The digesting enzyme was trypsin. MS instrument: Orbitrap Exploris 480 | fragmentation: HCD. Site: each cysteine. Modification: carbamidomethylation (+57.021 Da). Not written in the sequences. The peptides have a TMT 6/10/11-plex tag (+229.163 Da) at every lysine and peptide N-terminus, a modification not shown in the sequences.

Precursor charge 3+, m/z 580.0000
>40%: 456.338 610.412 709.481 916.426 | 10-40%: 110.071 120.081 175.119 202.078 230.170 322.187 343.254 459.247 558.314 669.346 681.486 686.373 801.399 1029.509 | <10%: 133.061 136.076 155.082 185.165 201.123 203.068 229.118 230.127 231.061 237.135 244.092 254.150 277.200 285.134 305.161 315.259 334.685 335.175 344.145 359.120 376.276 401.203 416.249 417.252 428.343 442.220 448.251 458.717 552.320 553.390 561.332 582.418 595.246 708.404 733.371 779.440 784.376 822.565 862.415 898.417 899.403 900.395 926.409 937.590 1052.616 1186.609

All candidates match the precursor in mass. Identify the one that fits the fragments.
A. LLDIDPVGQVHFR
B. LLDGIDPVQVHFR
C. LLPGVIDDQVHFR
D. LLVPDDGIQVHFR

LLPGVIDDQVHFR, listed as C. Compare the matched b and y ions: 9 for A, 9 for B, 19 for C and 9 for D.

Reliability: secure, 99%
Identified fragments:
110.071  immonium H
120.081  immonium F
155.082  internal PG
175.119  y1
201.123  internal ID-CO
203.068  internal DD-CO
229.118  internal ID
230.127  y3++
230.170  cleaved tag
231.061  internal DD
237.135  internal VH
244.092  internal DQ
254.150  internal PGV
285.134  internal HF
305.161  y2-NH3
315.259  a1
322.187  y2
335.175  y5-NH3++
343.254  b1
344.145  internal IDD
359.120  internal DDQ
401.203  y6++
428.343  a2
442.220  y3-NH3
456.338  b2
458.717  y7++
459.247  y3
553.390  b3
558.314  y4
582.418  a4
610.412  b4
669.346  y5-NH3
681.486  a5
686.373  y5
709.481  b5
784.376  y6-NH3
801.399  y6
822.565  b6
898.417  y7-H2O
899.403  y7-NH3
916.426  y7
937.590  b7
1029.509  y8
1052.616  b8